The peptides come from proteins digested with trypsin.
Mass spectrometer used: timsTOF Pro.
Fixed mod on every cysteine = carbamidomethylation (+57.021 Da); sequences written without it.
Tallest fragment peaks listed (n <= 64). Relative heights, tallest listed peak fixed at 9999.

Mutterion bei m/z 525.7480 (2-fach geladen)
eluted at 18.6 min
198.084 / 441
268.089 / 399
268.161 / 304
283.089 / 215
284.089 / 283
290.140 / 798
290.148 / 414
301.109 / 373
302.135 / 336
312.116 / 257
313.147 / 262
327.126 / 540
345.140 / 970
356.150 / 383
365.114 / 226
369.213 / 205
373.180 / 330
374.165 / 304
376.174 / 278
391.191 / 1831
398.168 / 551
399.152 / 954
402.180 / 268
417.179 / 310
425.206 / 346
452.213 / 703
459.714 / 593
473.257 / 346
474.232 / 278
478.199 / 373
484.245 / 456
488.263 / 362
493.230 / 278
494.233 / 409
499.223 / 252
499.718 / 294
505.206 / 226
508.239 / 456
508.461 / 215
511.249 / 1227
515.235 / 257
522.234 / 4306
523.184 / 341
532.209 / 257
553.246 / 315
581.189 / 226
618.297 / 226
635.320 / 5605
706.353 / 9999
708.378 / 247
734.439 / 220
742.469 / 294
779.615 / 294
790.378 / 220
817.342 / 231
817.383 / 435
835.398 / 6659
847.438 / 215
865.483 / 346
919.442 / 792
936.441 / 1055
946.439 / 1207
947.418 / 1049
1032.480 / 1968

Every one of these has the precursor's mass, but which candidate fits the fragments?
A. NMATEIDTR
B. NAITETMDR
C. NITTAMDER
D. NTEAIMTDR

D: NTEAIMTDR.

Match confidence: confident
Marked peaks: 706.353 -> y6 | 835.398 -> y7 | 635.320 -> y5 | 522.234 -> y4 | 391.191 -> y3 | 511.249 -> b5-H2O | 936.441 -> y8 | 345.140 -> b3 | 399.152 -> b4-NH3 | 459.714 -> y8-H2O 2+ | 398.168 -> b4-H2O | 327.126 -> b3-H2O | 198.084 -> b2-H2O | 817.383 -> y7-H2O | 290.148 -> y2 | 302.135 -> int(TEA) | 373.180 -> y3-H2O | 374.165 -> y3-NH3 | 505.206 -> y4-NH3 | 618.297 -> y5-NH3